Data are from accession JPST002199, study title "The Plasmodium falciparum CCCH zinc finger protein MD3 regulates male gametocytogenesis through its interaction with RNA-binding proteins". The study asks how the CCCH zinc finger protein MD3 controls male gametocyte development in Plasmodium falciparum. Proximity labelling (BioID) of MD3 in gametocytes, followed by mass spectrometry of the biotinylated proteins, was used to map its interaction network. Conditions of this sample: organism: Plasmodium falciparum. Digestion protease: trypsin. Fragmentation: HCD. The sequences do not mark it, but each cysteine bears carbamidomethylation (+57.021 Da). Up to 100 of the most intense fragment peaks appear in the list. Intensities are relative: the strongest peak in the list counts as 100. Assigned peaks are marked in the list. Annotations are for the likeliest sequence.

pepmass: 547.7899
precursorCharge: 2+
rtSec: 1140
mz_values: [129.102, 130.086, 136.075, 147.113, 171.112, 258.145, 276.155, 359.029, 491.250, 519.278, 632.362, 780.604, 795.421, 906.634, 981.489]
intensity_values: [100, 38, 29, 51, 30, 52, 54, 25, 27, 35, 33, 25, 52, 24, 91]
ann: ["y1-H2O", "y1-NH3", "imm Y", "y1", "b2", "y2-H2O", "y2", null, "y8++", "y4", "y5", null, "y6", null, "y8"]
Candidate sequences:
1. IGEYLKDEK (near certain)
Mods: none; Elemental formula: C49H79N11O17; Monoisotopic mass: 1093.5655 Da; Precursor error: -0.3 ppm; Residues the ladder does not order: K6-D7